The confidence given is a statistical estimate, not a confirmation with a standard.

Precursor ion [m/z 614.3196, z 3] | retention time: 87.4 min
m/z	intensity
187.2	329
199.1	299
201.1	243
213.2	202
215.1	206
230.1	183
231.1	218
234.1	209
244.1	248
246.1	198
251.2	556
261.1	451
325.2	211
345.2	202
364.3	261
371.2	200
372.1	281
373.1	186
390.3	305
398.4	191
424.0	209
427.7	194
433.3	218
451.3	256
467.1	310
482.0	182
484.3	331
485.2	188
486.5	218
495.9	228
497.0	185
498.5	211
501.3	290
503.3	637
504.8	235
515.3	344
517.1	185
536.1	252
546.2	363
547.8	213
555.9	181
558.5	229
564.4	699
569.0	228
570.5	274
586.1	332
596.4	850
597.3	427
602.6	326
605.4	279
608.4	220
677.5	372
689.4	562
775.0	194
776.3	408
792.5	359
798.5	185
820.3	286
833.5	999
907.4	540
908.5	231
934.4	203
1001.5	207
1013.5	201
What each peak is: 261.1 y2+ +NK; 390.3 y3+ +E; 503.3 y4+ +L; 689.4 y5+ +W; 345.2 y5++; 776.3 y6+ +S; 833.5 y7+ +G; 934.4 y8+ +T; 251.2 b2+ +IH; 364.3 b3+ +L; 451.3 b4+ +S; 564.4 b5+ +I; 677.5 b6+ +L; 792.5 b7+ +D; 907.4 b8+ +D; 504.8 b9++ +T; 433.3 b4-H2O+; 495.9 b9-H2O++; 608.4 precursor-H2O+++; 908.5 b8+ isotope
First choice: IHLSILDDTGSWLENK (almost certain, 99%)
Molecular formula: C82H129N21O27 | Intensity explained: 41% | Cleavages seen: 13 of 15 | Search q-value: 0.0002 | Order not shown by the fragments: I1-H2, N15-K16

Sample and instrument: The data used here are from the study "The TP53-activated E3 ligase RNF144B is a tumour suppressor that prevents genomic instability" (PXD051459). Source organism: Mus musculus. Experimental condition: material: oncogene-expressing (E1A, HRas G12V) mouse embryonic fibroblasts; genotype: control shRNA (Renilla); medium: DMEM with 10% FBS. Protein cleavage by trypsin. Acquisition: HCD on Orbitrap Eclipse. MS2 resolution: low (0.5 m/z tolerance).